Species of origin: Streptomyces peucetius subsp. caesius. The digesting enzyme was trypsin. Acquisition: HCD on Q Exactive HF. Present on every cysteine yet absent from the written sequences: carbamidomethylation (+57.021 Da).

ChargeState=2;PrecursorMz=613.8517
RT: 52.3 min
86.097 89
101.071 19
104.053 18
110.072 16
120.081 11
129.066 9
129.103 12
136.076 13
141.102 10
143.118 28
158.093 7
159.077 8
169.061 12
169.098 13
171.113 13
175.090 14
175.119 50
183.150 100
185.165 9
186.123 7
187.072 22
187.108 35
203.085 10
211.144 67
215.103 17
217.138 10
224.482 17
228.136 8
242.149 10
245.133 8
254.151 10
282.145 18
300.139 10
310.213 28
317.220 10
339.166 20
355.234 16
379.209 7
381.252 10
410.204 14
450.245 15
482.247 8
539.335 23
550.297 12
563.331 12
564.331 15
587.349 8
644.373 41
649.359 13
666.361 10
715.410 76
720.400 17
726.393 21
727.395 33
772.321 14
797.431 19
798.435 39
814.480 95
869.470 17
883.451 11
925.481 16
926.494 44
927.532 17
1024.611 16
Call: MAPIVAGVLAER
Certainty: 99%
Modifications: none; Molecular formula: C54H95N15O15S; Precursor error: +2.9 ppm; Explained intensity: 34%; Observed mass: 1225.689 Da
Matched peaks: 86.097: imm(L/I) | 104.053: imm(M) | 158.093: y1-NH3 | 175.090: a2 | 175.119: y1 | 203.085: b2 | 228.136: internal VAG | 300.139: b3 | 310.213: internal PIV | 381.252: internal APIV | 587.349: y5 | 644.373: y6 | 715.410: y7 | 814.480: y8 | 1024.611: y10
Likely co-fragmented peptide: EGLGAAYLAGFR/2 at m/z 612.82, with 187.072: b2 | 379.209: y3 | 450.245: y4 | 563.331: y5 | 726.393: y6 | 797.431: y7